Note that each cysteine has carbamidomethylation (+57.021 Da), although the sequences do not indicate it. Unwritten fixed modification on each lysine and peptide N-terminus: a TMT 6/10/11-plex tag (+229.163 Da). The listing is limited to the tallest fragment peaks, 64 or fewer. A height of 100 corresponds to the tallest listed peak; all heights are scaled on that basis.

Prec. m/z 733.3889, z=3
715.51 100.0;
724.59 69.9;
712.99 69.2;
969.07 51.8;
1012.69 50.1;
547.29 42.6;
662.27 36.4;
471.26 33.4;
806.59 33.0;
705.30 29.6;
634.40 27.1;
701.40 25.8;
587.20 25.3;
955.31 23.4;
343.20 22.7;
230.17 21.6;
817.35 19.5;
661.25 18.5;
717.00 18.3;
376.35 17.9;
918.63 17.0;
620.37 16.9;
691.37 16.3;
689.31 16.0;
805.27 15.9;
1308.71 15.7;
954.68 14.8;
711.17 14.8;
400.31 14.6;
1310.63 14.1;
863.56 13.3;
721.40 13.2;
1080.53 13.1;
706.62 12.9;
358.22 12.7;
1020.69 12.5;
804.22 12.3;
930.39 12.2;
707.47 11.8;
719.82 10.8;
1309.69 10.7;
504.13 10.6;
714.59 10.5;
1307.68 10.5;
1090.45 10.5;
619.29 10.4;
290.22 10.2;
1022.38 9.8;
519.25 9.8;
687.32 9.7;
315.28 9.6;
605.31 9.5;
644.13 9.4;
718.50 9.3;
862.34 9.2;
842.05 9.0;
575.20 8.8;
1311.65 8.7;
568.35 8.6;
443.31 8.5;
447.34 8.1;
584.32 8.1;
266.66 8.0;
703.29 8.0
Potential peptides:
  IEDTEIISPVAERPEDR | secure, 99%
Mods: only the fixed ones; Precursor error: +0.9 ppm; Share of listed intensity explained: 22%; Measured neutral mass: 2197.145 Da; Stretches of unproven order: E2-D3, T4-E5, I7-R13, P14-E15
Peak assignments:
715.51 100.0 none;
724.59 69.9 none;
712.99 69.2 none;
969.07 51.8 none;
1012.69 50.1 b16^2;
547.29 42.6 none;
662.27 36.4 none;
471.26 33.4 none;
806.59 33.0 y14^2;
705.30 29.6 none;
634.40 27.1 none;
701.40 25.8 none;
587.20 25.3 b3;
955.31 23.4 b15^2;
343.20 22.7 b1;
230.17 21.6 none;
817.35 19.5 b5;
661.25 18.5 none;
717.00 18.3 none;
376.35 17.9 none;
918.63 17.0 none;
620.37 16.9 none;
691.37 16.3 y12^2;
689.31 16.0 none;
805.27 15.9 none;
1308.71 15.7 b10-18;
954.68 14.8 none;
711.17 14.8 none;
400.31 14.6 none;
1310.63 14.1 none;
863.56 13.3 none;
721.40 13.2 none;
1080.53 13.1 none;
706.62 12.9 none;
358.22 12.7 none;
1020.69 12.5 none;
804.22 12.3 none;
930.39 12.2 b6;
707.47 11.8 none;
719.82 10.8 none;
1309.69 10.7 b10-18 isotope;
504.13 10.6 none;
714.59 10.5 none;
1307.68 10.5 none;
1090.45 10.5 none;
619.29 10.4 none;
290.22 10.2 y2;
1022.38 9.8 none;
519.25 9.8 none;
687.32 9.7 none;
315.28 9.6 a1;
605.31 9.5 b9-18^2;
644.13 9.4 none;
718.50 9.3 none;
862.34 9.2 none;
842.05 9.0 b13^2;
575.20 8.8 none;
1311.65 8.7 none;
568.35 8.6 none;
443.31 8.5 none;
447.34 8.1 none;
584.32 8.1 none;
266.66 8.0 none;
703.29 8.0 none

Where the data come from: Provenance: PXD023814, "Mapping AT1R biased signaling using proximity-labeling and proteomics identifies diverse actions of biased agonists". Sample origin: Homo sapiens. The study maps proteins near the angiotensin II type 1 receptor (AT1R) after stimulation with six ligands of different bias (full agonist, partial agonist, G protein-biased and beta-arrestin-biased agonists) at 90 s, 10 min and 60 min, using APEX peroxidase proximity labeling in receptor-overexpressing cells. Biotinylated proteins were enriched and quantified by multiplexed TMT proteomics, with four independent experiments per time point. Experimental condition: material: cells (streptavidin-enriched proximity-labeled proteins); genotype: doxycycline-inducible AT1R-APEX overexpression; extract: biotin-streptavidin enrichment; method: TMT multiplexed labeling, Orbitrap. Digestion was done with trypsin. Fragmentation type: CID. Fragments were measured at unit resolution, so match them within 0.5 m/z.